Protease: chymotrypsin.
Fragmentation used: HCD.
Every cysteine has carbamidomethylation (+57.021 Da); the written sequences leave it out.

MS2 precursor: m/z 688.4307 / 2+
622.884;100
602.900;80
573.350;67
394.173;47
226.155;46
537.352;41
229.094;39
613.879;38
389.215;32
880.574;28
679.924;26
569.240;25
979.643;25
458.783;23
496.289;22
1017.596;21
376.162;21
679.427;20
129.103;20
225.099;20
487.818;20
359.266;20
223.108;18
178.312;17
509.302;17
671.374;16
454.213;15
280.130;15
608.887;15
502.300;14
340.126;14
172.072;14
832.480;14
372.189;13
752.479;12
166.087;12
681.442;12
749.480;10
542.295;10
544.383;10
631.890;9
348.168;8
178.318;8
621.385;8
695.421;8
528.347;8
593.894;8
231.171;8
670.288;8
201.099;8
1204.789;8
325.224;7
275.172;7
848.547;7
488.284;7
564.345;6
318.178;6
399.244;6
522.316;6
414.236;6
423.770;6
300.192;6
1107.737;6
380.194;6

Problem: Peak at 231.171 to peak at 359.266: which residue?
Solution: The residue matching the gap of 128.095 is lysine (K), residue mass 128.095.

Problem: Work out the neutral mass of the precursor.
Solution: 1374.847 Da, the result of (m/z minus 1.00728) times 2.

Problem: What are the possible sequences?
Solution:
1. GNPKVKAHGKKVL	99%

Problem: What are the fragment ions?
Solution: 231.171 (y2), 359.266 (y3), 544.383 (y5), 681.442 (y6), 752.479 (y7), 880.574 (y8), 979.643 (y9), 1107.737 (y10), 1204.789 (y11), 602.900 (y11++), 172.072 (b2), 496.289 (b5), 695.421 (b7), 832.480 (b8), 1017.596 (b10), 509.302 (b10++), 573.350 (b11++), 622.884 (b12++), 380.194 (b4-NH3), 564.345 (b11-H2O++), 613.879 (b12-H2O++), 679.427 (prec-H2O++), 679.924 (prec-NH3++), 226.155 (int(PK)), 325.224 (int(PKV))

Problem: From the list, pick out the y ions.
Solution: y2, y3, y5, y6, y7, y8, y9, y10 and y11.

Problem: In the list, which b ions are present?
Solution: b2, b5, b7, b8, b10, b11 and b12.

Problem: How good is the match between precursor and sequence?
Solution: Since the calculated m/z is 688.4303, the error works out to +0.6 ppm.